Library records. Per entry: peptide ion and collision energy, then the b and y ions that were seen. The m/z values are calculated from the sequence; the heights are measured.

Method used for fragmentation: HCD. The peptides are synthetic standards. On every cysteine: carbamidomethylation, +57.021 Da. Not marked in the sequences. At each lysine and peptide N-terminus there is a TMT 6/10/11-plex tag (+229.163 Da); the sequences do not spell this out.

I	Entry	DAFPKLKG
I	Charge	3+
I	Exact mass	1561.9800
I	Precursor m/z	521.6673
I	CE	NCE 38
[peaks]
m/z:345.197 | ab:59 | ion:b1 / m/z:416.234 | ab:41 | ion:b2 / m/z:433.297 | ab:24 | ion:y2 / m/z:452.323 | ab:2 | ion:y4(2+) / m/z:500.850 | ab:100 | ion:y5(2+) / m/z:509.310 | ab:19 | ion:b5(2+) /
m/z:546.381 | ab:20 | ion:y3 / m/z:563.303 | ab:58 | ion:b3 / m/z:565.852 | ab:13 | ion:b6(2+) / m/z:574.384 | ab:33 | ion:y6(2+) / m/z:609.902 | ab:73 | ion:y7(2+) / m/z:660.355 | ab:2 | ion:b4 /
m/z:903.639 | ab:2 | ion:y4 / m/z:1000.692 | ab:10 | ion:y5

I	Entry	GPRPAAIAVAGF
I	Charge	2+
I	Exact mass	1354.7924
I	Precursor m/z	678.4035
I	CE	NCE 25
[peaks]
m/z:166.086 | ab:9 | ion:y1 / m/z:223.108 | ab:11 | ion:y2 / m/z:287.192 | ab:1 | ion:b1 / m/z:294.145 | ab:11 | ion:y3 / m/z:393.213 | ab:3 | ion:y4 / m/z:446.782 | ab:4 | ion:b7(2+) /
m/z:464.250 | ab:1 | ion:y5 / m/z:482.301 | ab:12 | ion:b8(2+) / m/z:531.835 | ab:64 | ion:b9(2+) / m/z:540.346 | ab:2 | ion:b3 / m/z:567.353 | ab:100 | ion:b10(2+) / m/z:595.864 | ab:55 | ion:b11(2+) /
m/z:892.557 | ab:2 | ion:b7 / m/z:963.594 | ab:4 | ion:b8 / m/z:1062.662 | ab:7 | ion:b9 / m/z:1133.699 | ab:3 | ion:b10

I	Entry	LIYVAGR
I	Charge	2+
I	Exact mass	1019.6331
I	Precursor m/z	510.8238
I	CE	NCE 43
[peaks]
m/z:175.119 | ab:70 | ion:y1 / m/z:232.140 | ab:16 | ion:y2 / m/z:303.178 | ab:16 | ion:y3 / m/z:343.254 | ab:76 | ion:b1 / m/z:402.246 | ab:20 | ion:y4 / m/z:456.338 | ab:91 | ion:b2 /
m/z:565.309 | ab:22 | ion:y5 / m/z:619.402 | ab:100 | ion:b3 / m/z:678.393 | ab:40 | ion:y6 / m/z:718.470 | ab:38 | ion:b4 / m/z:789.507 | ab:15 | ion:b5

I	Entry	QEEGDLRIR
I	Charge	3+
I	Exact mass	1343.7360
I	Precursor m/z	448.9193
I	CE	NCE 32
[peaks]
m/z:175.119 | ab:12 | ion:y1 / m/z:222.656 | ab:2 | ion:y3(2+) / m/z:279.198 | ab:100 | ion:y4(2+) / m/z:288.203 | ab:5 | ion:y2 / m/z:358.229 | ab:7 | ion:b1 / m/z:365.222 | ab:7 | ion:y6(2+) /
m/z:429.743 | ab:4 | ion:y7(2+) / m/z:487.271 | ab:11 | ion:b2 / m/z:494.265 | ab:2 | ion:y8(2+) / m/z:529.277 | ab:3 | ion:b7(2+) / m/z:616.314 | ab:6 | ion:b3 / m/z:673.335 | ab:3 | ion:b4 /
m/z:788.362 | ab:42 | ion:b5

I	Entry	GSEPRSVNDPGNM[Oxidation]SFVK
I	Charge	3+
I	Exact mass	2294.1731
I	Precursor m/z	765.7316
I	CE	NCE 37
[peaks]
m/z:374.224 | ab:2 | ion:b2 / m/z:376.276 | ab:10 | ion:y1 / m/z:378.714 | ab:3 | ion:b5(2+) / m/z:475.344 | ab:5 | ion:y2 / m/z:503.266 | ab:15 | ion:b3 / m/z:528.785 | ab:2 | ion:b8(2+) /
m/z:562.802 | ab:2 | ion:y8(2+) / m/z:586.299 | ab:100 | ion:b9(2+) / m/z:622.413 | ab:5 | ion:y3 / m/z:709.445 | ab:4 | ion:y4 / m/z:720.357 | ab:2 | ion:b12(2+) / m/z:1124.597 | ab:3 | ion:y8 /
m/z:1171.590 | ab:4 | ion:b9

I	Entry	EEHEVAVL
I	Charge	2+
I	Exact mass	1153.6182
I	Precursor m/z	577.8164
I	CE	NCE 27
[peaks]
m/z:231.170 | ab:3 | ion:y2 / m/z:377.682 | ab:18 | ion:b4(2+) / m/z:427.216 | ab:30 | ion:b5(2+) / m/z:462.735 | ab:100 | ion:b6(2+) / m/z:512.269 | ab:24 | ion:b7(2+) / m/z:625.314 | ab:2 | ion:b3 /
m/z:754.357 | ab:3 | ion:b4 / m/z:853.425 | ab:3 | ion:b5 / m/z:924.462 | ab:3 | ion:b6

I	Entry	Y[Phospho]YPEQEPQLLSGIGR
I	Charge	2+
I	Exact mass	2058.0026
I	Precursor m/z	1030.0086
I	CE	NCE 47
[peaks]
m/z:175.119 | ab:28 | ion:y1 / m/z:232.140 | ab:11 | ion:y2 / m/z:345.224 | ab:5 | ion:y3 / m/z:402.246 | ab:15 | ion:y4 / m/z:473.200 | ab:100 | ion:b1 / m/z:489.278 | ab:14 | ion:y5 /
m/z:602.362 | ab:9 | ion:y6 / m/z:636.263 | ab:45 | ion:b2 / m/z:715.446 | ab:6 | ion:y7 / m/z:733.316 | ab:3 | ion:b3 / m/z:843.505 | ab:1 | ion:y8 / m/z:862.359 | ab:18 | ion:b4 /
m/z:940.557 | ab:29 | ion:y9 / m/z:990.417 | ab:8 | ion:b5 / m/z:1069.600 | ab:3 | ion:y10 / m/z:1119.460 | ab:8 | ion:b6 / m/z:1197.659 | ab:3 | ion:y11 / m/z:1423.754 | ab:6 | ion:y13

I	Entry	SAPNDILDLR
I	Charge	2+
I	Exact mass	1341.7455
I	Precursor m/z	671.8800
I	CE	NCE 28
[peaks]
m/z:175.119 | ab:6 | ion:y1 / m/z:288.203 | ab:100 | ion:y2 / m/z:317.202 | ab:5 | ion:b1 / m/z:388.239 | ab:10 | ion:b2 / m/z:403.230 | ab:1 | ion:y3 / m/z:629.398 | ab:22 | ion:y5 /
m/z:714.362 | ab:26 | ion:b5 / m/z:827.446 | ab:4 | ion:b6 / m/z:940.530 | ab:3 | ion:b7 / m/z:955.521 | ab:6 | ion:y8 / m/z:1026.558 | ab:3 | ion:y9 / m/z:1055.557 | ab:55 | ion:b8 /
m/z:1168.641 | ab:3 | ion:b9

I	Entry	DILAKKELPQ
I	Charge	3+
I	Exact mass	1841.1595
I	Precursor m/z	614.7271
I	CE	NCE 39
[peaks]
m/z:147.076 | ab:24 | ion:y1 / m/z:244.129 | ab:100 | ion:y2 / m/z:345.197 | ab:49 | ion:b1 / m/z:357.213 | ab:8 | ion:y3 / m/z:458.281 | ab:24 | ion:b2 / m/z:500.334 | ab:7 | ion:b5(2+) /
m/z:571.365 | ab:24 | ion:b3 / m/z:600.889 | ab:9 | ion:y6(2+) / m/z:636.408 | ab:8 | ion:y7(2+) / m/z:642.402 | ab:13 | ion:b4 / m/z:678.963 | ab:6 | ion:b6(2+) / m/z:692.950 | ab:8 | ion:y8(2+) /
m/z:743.484 | ab:38 | ion:b7(2+) / m/z:749.492 | ab:13 | ion:y9(2+) / m/z:800.026 | ab:11 | ion:b8(2+) / m/z:843.514 | ab:88 | ion:y5 / m/z:999.660 | ab:2 | ion:b5 / m/z:1200.772 | ab:3 | ion:y6

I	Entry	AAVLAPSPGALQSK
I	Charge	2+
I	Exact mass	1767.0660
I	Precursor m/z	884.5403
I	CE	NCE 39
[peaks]
m/z:301.207 | ab:35 | ion:b1 / m/z:372.244 | ab:91 | ion:b2 / m/z:376.276 | ab:18 | ion:y1 / m/z:463.308 | ab:28 | ion:y2 / m/z:465.285 | ab:5 | ion:y7(2+) / m/z:471.313 | ab:100 | ion:b3 /
m/z:584.397 | ab:77 | ion:b4 / m/z:591.366 | ab:20 | ion:y3 / m/z:655.434 | ab:43 | ion:b5 / m/z:704.450 | ab:11 | ion:y4 / m/z:775.488 | ab:4 | ion:y5 / m/z:832.509 | ab:3 | ion:y6 /
m/z:839.519 | ab:4 | ion:b7 / m/z:929.562 | ab:30 | ion:y7 / m/z:1016.594 | ab:5 | ion:y8 / m/z:1113.646 | ab:23 | ion:y9 / m/z:1184.684 | ab:7 | ion:y10 / m/z:1297.768 | ab:3 | ion:y11

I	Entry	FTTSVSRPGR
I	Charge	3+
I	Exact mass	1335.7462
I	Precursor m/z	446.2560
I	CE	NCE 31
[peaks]
m/z:165.100 | ab:6 | ion:y3(2+) / m/z:175.119 | ab:34 | ion:y1 / m/z:232.140 | ab:4 | ion:y2 / m/z:243.151 | ab:3 | ion:y4(2+) / m/z:286.667 | ab:6 | ion:y5(2+) / m/z:329.193 | ab:85 | ion:y3 /
m/z:336.201 | ab:4 | ion:y6(2+) / m/z:377.239 | ab:19 | ion:b1 / m/z:379.717 | ab:6 | ion:y7(2+) / m/z:430.241 | ab:13 | ion:y8(2+) / m/z:478.286 | ab:33 | ion:b2 / m/z:480.765 | ab:43 | ion:y9(2+) /
m/z:485.294 | ab:3 | ion:y4 / m/z:504.787 | ab:25 | ion:b7(2+) / m/z:572.326 | ab:15 | ion:y5 / m/z:579.334 | ab:45 | ion:b3 / m/z:581.825 | ab:37 | ion:b9(2+) / m/z:666.366 | ab:100 | ion:b4 /
m/z:671.395 | ab:4 | ion:y6 / m/z:758.427 | ab:9 | ion:y7 / m/z:765.434 | ab:18 | ion:b5 / m/z:852.466 | ab:7 | ion:b6 / m/z:859.474 | ab:7 | ion:y8 / m/z:960.522 | ab:9 | ion:y9

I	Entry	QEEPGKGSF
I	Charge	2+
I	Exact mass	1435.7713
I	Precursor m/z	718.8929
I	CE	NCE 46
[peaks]
m/z:166.086 | ab:1 | ion:y1 / m/z:358.229 | ab:83 | ion:b1 / m/z:487.271 | ab:100 | ion:b2 / m/z:564.327 | ab:3 | ion:b6(2+) / m/z:616.314 | ab:67 | ion:b3 / m/z:667.398 | ab:14 | ion:y4 /
m/z:713.367 | ab:7 | ion:b4 / m/z:724.419 | ab:17 | ion:y5 / m/z:770.388 | ab:12 | ion:b5 / m/z:821.472 | ab:73 | ion:y6 / m/z:950.514 | ab:5 | ion:y7 / m/z:1079.557 | ab:4 | ion:y8

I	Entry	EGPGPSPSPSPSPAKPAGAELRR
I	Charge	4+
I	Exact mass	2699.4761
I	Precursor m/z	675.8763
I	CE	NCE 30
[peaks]
m/z:175.119 | ab:7 | ion:y1 / m/z:222.656 | ab:4 | ion:y3(2+) / m/z:359.213 | ab:4 | ion:b1 / m/z:416.234 | ab:5 | ion:b2 / m/z:465.619 | ab:4 | ion:y11(3+) / m/z:526.981 | ab:31 | ion:y13(3+) /
m/z:555.991 | ab:4 | ion:y14(3+) / m/z:570.308 | ab:42 | ion:b4 / m/z:588.342 | ab:75 | ion:y15(3+) / m/z:617.353 | ab:4 | ion:y16(3+) / m/z:649.704 | ab:60 | ion:y17(3+) / m/z:667.361 | ab:4 | ion:b5 /
m/z:697.925 | ab:15 | ion:y11(2+) / m/z:711.066 | ab:4 | ion:y19(3+) / m/z:741.441 | ab:7 | ion:y12(2+) / m/z:754.393 | ab:80 | ion:b6 / m/z:789.968 | ab:64 | ion:y13(2+) / m/z:833.484 | ab:20 | ion:y14(2+) /
m/z:842.795 | ab:4 | ion:b22(3+) / m/z:869.495 | ab:4 | ion:y8 / m/z:882.010 | ab:100 | ion:y15(2+) / m/z:916.501 | ab:4 | ion:b15(2+) / m/z:925.526 | ab:24 | ion:y16(2+) / m/z:938.478 | ab:36 | ion:b8 /
m/z:974.052 | ab:36 | ion:y17(2+) / m/z:1017.568 | ab:9 | ion:y18(2+) / m/z:1122.563 | ab:7 | ion:b10

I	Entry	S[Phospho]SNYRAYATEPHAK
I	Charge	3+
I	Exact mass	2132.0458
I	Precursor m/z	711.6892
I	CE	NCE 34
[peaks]
m/z:292.690 | ab:31 | ion:y3(2+) / m/z:341.216 | ab:79 | ion:y4(2+) / m/z:376.276 | ab:36 | ion:y1 / m/z:397.169 | ab:9 | ion:b1 / m/z:447.313 | ab:70 | ion:y2 / m/z:456.261 | ab:6 | ion:y6(2+) /
m/z:459.208 | ab:11 | ion:b5(2+) / m/z:491.780 | ab:3 | ion:y7(2+) / m/z:494.726 | ab:4 | ion:b6(2+) / m/z:576.258 | ab:9 | ion:b7(2+) / m/z:584.372 | ab:24 | ion:y3 / m/z:608.830 | ab:2 | ion:y9(2+) /
m/z:611.776 | ab:6 | ion:b8(2+) / m/z:681.424 | ab:100 | ion:y4 / m/z:726.822 | ab:40 | ion:b10(2+) / m/z:768.412 | ab:5 | ion:y11(2+) / m/z:775.348 | ab:4 | ion:b11(2+) / m/z:810.467 | ab:6 | ion:y5 /
m/z:843.877 | ab:4 | ion:b12(2+) / m/z:868.950 | ab:15 | ion:y13(2+) / m/z:879.396 | ab:5 | ion:b13(2+) / m/z:911.515 | ab:5 | ion:y6 / m/z:982.552 | ab:4 | ion:y7